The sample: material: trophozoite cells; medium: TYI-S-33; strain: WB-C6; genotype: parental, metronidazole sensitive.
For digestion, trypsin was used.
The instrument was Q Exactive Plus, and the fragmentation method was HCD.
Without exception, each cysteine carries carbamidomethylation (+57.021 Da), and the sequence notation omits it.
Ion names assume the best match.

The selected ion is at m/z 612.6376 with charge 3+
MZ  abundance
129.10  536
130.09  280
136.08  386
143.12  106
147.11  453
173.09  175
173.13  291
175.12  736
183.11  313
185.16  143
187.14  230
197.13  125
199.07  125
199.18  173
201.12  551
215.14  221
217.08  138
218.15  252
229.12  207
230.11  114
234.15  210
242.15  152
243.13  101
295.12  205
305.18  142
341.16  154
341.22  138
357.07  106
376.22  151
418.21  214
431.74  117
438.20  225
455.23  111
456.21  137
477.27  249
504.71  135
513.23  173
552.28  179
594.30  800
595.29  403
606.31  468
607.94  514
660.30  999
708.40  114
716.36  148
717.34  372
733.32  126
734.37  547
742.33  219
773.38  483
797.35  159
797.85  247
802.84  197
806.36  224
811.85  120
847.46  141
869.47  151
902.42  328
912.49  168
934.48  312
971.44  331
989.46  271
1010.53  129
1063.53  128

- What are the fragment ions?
  129.10 y1-H2O; 130.09 y1-NH3; 147.11 y1; 230.11 int AAS; 234.15 y2; 305.18 y3; 376.22 y4; 477.27 y5; 606.31 y6; 660.30 b6; 716.36 y7-H2O; 717.34 y7-NH3; 734.37 y7; 773.38 b7; 847.46 y8; 902.42 b8; 934.48 y9; 971.44 b9-H2O; 989.46 b9; 1063.53 y10

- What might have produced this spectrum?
  GRTESEIESLQETAASK, confident